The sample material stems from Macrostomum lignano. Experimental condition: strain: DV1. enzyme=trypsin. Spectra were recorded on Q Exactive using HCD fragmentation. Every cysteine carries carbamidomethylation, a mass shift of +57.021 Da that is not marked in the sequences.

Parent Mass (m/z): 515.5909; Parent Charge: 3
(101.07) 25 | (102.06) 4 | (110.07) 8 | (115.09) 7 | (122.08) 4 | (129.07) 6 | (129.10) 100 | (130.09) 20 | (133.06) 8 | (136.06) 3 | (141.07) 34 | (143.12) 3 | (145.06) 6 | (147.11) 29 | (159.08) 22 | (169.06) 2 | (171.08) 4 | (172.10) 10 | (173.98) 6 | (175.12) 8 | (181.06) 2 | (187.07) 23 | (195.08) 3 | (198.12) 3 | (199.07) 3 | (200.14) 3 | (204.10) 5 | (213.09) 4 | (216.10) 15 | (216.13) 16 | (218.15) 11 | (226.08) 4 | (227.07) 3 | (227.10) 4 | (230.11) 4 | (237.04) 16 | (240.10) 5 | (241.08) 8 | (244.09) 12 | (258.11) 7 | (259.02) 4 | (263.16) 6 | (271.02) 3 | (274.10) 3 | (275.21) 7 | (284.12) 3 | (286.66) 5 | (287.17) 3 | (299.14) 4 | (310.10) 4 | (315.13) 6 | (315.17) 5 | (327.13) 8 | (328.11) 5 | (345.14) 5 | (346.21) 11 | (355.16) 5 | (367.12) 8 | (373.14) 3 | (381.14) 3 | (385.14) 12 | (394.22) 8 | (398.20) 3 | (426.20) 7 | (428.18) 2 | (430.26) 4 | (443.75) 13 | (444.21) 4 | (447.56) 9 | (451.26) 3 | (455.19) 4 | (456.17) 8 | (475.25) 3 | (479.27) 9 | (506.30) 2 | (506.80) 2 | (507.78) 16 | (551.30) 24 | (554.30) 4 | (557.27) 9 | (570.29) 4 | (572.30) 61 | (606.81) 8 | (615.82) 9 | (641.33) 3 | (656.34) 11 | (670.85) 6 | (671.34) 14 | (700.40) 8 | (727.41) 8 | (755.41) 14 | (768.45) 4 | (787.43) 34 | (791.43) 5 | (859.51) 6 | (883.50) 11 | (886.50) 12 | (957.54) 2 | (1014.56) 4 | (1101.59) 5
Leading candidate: ADQESGAVSKPEGAAK
Probability correct: 0.99
Mods: none; Chemical formula: C63H105N19O26; Intensity explained: 61%; Backbone bonds with an ion: 13 of 15; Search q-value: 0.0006; Measured neutral mass: 1543.751 Da; Order not fixed by the main ion series: A1-D2, G13-A14
Matched peaks: {"147.11": "y1", "218.15": "y2", "346.21": "y4", "475.25": "y5", "572.30": "y6", "286.66": "y6 2+", "700.40": "y7", "787.43": "y8", "394.22": "y8 2+", "886.50": "y9", "443.75": "y9 2+", "957.54": "y10", "479.27": "y10 2+", "1014.56": "y11", "507.78": "y11 2+", "1101.59": "y12", "551.30": "y12 2+", "615.82": "y13 2+", "187.07": "b2", "315.13": "b3", "129.10": "y1-H2O", "130.09": "y1-NH3", "200.14": "y2-H2O", "554.30": "y6-H2O", "606.81": "y13-H2O 2+", "670.85": "y14-H2O 2+", "671.34": "y14-NH3 2+", "169.06": "b2-H2O", "159.08": "a2", "216.10": "internal-SGA", "240.10": "internal-EGA-H2O", "258.11": "internal-EGA", "274.10": "internal-ESG", "284.12": "internal-PEG", "315.17": "internal-SGAV", "327.13": "internal-QES-H2O", "345.14": "internal-QES", "355.16": "internal-PEGA", "373.14": "internal-DQE", "426.20": "internal-PEGAA", "101.07": "Imm-Q", "102.06": "Imm-E"}